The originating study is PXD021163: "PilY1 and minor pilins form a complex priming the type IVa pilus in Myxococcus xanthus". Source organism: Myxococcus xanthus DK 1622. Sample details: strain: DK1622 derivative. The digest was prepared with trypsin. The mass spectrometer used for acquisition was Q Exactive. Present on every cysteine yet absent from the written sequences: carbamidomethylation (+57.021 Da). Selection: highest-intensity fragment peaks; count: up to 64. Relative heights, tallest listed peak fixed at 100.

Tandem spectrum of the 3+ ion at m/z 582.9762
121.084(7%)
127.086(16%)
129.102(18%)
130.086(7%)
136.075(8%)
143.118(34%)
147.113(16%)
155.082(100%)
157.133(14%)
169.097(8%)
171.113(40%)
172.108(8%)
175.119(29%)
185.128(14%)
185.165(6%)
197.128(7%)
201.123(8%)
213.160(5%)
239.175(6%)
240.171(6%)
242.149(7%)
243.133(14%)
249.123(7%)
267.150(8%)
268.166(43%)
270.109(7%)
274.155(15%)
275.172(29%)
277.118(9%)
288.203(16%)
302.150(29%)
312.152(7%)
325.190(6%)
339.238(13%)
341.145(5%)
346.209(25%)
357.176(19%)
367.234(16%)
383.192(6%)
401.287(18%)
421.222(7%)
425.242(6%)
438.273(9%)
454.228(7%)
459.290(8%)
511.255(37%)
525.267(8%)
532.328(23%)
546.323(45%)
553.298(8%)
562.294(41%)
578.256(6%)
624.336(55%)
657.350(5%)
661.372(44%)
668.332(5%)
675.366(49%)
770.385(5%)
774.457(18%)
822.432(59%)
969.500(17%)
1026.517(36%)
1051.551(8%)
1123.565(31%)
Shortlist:
- VAADPGLPGFFESLAGAK	almost certain, 99%
Molecular formula: C81H123N19O24; Monoisotopic mass: 1745.8988 Da; Precursor mass error: +4.5 ppm; Intensity explained: 71%; Source protein: FKBP-type peptidyl-prolyl isomerase, trigger factor family (MXAN_1178, Q1DD35); Position in protein: 168-185; Order not shown by the fragments: V1-A2, G16-A17
Fragment matches: 147.113 -> y1; 275.172 -> y3; 346.209 -> y4; 459.290 -> y5; 546.323 -> y6; 675.366 -> y7; 822.432 -> y8; 969.500 -> y9; 1026.517 -> y10; 1123.565 -> y11; 562.294 -> y11^2; 171.113 -> b2; 242.149 -> b3; 357.176 -> b4; 454.228 -> b5; 511.255 -> b6; 624.336 -> b7; 129.102 -> y1-H2O; 130.086 -> y1-NH3; 201.123 -> y2-NH3; 657.350 -> y7-H2O; 143.118 -> a2; 127.086 -> internal PG-CO; 155.082 -> internal PG; 157.133 -> internal LA-CO; 185.128 -> internal LA; 249.123 -> internal FE-CO; 268.166 -> internal PGL; 270.109 -> internal DPG; 277.118 -> internal FE; 302.150 -> internal PGF; 341.145 -> internal ADPG; 383.192 -> internal DPGL; 578.256 -> internal PGFFE